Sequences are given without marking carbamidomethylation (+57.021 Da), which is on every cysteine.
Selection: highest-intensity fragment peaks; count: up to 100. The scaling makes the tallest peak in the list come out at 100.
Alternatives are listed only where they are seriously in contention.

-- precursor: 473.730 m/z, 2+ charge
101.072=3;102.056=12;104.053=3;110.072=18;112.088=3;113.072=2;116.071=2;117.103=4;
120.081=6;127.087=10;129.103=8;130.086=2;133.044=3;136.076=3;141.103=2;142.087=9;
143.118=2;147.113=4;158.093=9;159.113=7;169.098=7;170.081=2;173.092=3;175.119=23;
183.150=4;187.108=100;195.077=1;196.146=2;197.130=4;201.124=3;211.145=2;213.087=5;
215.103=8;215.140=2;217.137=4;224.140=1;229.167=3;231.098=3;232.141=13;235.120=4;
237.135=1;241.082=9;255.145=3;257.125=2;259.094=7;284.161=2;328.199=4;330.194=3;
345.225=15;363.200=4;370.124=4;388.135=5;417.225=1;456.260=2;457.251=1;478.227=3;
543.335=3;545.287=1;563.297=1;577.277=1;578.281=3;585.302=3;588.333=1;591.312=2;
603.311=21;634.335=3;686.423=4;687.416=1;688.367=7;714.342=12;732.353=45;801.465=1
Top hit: DVEEEIGR
Estimated confidence: 99%
Formula: C38H63N11O17 | Calculated mass: 945.4403 Da | Backbone bonds with an ion: 5 of 7 | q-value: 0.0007 | Protein match: Glutaconyl-CoA decarboxylase subunit alpha (HMPREF9195_01433, A0AA87TER5) | Neutral mass: 945.445 Da | Residues whose order the peaks leave open: D1-V2
Interpreted peaks:
immonium E 102.056
immonium R-NH3 112.088
y1-NH3 158.093
y1 175.119
a2 187.108
b2 215.103
internal EE-CO 231.098
y2 232.141
internal EE-H2O 241.082
internal EE 259.094
y3-NH3 328.199
y3 345.225
internal EEE-H2O 370.124
internal EEE 388.135
y4-H2O 456.260
y5-H2O 585.302
y5 603.311
y6-H2O 714.342
y6 732.353
Likely also present: HPLSQAVPIDTSR, charge 3, m/z 474.26; its peaks: b2 235.120, y3 363.200, y4 478.227, b5 563.297, y5 591.312, b6 634.335, y6 688.367

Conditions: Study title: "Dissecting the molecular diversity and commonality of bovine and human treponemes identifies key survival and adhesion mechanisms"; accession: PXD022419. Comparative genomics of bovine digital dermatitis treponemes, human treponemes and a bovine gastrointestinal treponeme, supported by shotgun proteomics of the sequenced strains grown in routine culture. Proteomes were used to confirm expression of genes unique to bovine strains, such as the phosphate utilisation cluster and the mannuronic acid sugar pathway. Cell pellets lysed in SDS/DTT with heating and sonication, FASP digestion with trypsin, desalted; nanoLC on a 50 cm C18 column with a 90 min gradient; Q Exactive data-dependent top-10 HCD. Sample details: material: cell pellet. Digestion was done with trypsin. Note that the instrument was Q Exactive.